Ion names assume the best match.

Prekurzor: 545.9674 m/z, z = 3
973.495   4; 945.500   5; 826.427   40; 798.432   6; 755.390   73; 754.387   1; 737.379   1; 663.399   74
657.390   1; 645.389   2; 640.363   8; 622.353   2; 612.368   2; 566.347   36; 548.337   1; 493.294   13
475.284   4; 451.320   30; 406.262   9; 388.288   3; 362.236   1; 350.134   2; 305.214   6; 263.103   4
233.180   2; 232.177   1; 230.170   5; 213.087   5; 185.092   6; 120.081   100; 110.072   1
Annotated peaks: y1 +K[+304.2071] at 451.320, y2 +D at 566.347, y3 +P at 663.399, b1 +[+304.2071]-T at 406.262, b2 +S at 493.294, b3 +F at 640.363, b4 +D at 755.390, b5 +A at 826.427, b6 +F at 973.495, y2-H2O at 548.337, y3-H2O at 645.389, b2-H2O at 475.284, b3-H2O at 622.353, b4-H2O at 737.379, a3 at 612.368, a5 at 798.432, a6 at 945.500, internal-PD-CO at 185.092, internal-PD at 213.087, internal-FD at 263.103, internal-SFD at 350.134, imm(F) at 120.081, whole tag at 305.214
Candidates, best first:
- [+304.2071]-TSFDAFPDK[+304.2071] [99%]
Elemental formula: C63[13C]14H116N12[15N]4O22
Calculated monoisotopic mass: 1634.8801 Da
Matched intensity: 96%
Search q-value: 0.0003
Protein's organism: Python bivittatus
Stretches of unproven order: none

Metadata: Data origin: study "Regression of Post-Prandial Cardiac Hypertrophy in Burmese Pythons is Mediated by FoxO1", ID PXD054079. The sample under study is from Python bivittatus. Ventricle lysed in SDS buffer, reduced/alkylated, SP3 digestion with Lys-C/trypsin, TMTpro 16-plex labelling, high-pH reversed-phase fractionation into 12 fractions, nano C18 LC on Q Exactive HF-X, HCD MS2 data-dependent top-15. The sample: material: heart ventricle tissue; mixed: pooled feeding timepoints (TMT multiplex). Enzyme used for proteolysis: trypsin. Source instrument: Q Exactive HF-X. Charge deconvolution was applied to those fragments whose charge was readable.